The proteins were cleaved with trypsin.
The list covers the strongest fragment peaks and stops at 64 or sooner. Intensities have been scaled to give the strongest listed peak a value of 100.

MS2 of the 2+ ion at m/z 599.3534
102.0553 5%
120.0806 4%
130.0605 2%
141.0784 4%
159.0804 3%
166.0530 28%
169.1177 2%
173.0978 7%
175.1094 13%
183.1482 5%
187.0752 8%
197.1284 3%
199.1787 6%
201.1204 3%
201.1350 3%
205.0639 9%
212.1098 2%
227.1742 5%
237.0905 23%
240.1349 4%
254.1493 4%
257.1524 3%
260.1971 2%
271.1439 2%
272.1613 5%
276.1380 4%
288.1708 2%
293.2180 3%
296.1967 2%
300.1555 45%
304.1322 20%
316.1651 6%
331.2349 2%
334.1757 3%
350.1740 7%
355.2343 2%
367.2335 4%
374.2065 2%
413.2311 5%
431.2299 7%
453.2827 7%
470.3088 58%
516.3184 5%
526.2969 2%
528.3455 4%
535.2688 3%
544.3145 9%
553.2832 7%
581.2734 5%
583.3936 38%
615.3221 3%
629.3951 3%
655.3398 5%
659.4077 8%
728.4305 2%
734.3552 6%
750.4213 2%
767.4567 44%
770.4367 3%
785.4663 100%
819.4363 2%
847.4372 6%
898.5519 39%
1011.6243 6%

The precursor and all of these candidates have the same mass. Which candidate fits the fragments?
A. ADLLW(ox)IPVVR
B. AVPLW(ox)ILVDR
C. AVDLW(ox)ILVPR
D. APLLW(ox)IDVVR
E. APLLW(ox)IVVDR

A fits best.

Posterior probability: 90%
Matched peaks: int. PV (197.1284), int. LL-CO (199.1787), int. LL (227.1742), a3 (272.1613), int. LW(ox)-CO (288.1708), int. PVV (296.1967), b3 (300.1555), int. LW(ox) (316.1651), y4-NH3 (453.2827), y4 (470.3088), y5 (583.3936), y6 (785.4663), y7 (898.5519)